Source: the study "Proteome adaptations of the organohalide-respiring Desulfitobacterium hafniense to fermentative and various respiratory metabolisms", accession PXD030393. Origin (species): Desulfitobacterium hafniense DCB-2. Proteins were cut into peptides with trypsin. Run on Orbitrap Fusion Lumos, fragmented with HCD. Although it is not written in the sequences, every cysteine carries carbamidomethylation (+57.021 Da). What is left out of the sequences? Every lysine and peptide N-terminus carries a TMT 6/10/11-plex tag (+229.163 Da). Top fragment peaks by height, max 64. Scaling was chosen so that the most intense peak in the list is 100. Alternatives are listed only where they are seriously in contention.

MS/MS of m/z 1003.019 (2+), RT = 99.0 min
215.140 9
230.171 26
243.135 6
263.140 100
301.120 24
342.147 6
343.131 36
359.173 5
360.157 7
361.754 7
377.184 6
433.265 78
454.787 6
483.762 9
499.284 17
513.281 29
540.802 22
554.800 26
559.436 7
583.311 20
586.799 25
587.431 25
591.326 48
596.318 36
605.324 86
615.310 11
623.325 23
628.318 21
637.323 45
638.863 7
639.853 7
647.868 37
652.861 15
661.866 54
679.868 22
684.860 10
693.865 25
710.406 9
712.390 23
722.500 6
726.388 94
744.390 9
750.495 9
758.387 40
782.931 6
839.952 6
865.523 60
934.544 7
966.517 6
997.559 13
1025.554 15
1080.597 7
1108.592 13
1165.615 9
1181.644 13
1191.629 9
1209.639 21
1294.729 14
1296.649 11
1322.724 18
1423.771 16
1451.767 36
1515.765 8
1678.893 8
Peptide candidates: {"KYDCM(+15.99)TLEINPF": "99%"}
Mods: oxidation on M5
Calculated mass: 2004.0102 Da
Explained intensity: 37%
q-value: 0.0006
Organism: Desulfitobacterium hafniense
Neutral mass: 2004.023 Da
Peaks accounted for: {"whole tag": 230.17, "y2": 263.14, "y3-H2O": 359.17, "y3-NH3": 360.16, "y3": 377.18, "a1": 559.44, "b1": 587.43, "b6-H2O^2": 628.32, "b6^2": 637.32, "b7-H2O^2": 684.86, "b7^2": 693.87, "a2": 722.50, "b2": 750.50, "b8^2": 758.39, "b3": 865.52, "a4": 997.56, "b4": 1025.55, "b5-CH4SO": 1108.59, "b6-CH4SO": 1209.64, "b7-CH4SO": 1322.72, "b8-CH4SO": 1451.77, "b8": 1515.77, "b10-CH4SO": 1678.89}